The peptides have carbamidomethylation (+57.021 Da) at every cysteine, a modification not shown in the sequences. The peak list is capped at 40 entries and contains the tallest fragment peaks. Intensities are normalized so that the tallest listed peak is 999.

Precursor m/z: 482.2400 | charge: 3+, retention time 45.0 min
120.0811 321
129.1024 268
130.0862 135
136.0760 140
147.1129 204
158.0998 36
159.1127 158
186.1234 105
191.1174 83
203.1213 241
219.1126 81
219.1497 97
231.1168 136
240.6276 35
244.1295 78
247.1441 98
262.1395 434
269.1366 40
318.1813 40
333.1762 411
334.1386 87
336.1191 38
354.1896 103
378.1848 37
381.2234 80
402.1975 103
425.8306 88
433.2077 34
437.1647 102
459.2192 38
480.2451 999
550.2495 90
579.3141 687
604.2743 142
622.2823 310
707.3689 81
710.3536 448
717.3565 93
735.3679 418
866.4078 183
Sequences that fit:
1. GKTDYGLMVFADK: 90%
Calculated mass: 1443.7068 Da; Matched intensity: 91%; From protein: General transcription and DNA repair factor IIH helicase subunit XPD (ERCC2, P18074); Location: 670-682; Precursor neutral mass: 1443.698 Da; Order not fixed by the main ion series: G1-K2, T3-D4, Y5-G6
Assignments:
120.0811 321 immonium F
129.1024 268 y1-H2O
130.0862 135 y1-NH3
136.0760 140 immonium Y
147.1129 204 y1
158.0998 36 none
159.1127 158 none
186.1234 105 b2
191.1174 83 FA-CO internal
203.1213 241 MV-CO internal
219.1126 81 FA internal
219.1497 97 VF-CO internal
231.1168 136 MV internal
240.6276 35 y4(2+)
244.1295 78 y2-H2O
247.1441 98 VF internal
262.1395 434 y2
269.1366 40 none
318.1813 40 VFA internal
333.1762 411 y3
334.1386 87 FAD internal
336.1191 38 DYG internal
354.1896 103 none
378.1848 37 MVF internal
381.2234 80 none
402.1975 103 b4
425.8306 88 none
433.2077 34 VFAD internal
437.1647 102 TDYG internal
459.2192 38 none
480.2451 999 y4
550.2495 90 none
579.3141 687 y5
604.2743 142 b6-H2O
622.2823 310 b6
707.3689 81 a7
710.3536 448 y6
717.3565 93 b7-H2O
735.3679 418 b7
866.4078 183 b8

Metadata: The material is from Homo sapiens. Digestion: trypsin. How were the ions fragmented? By HCD.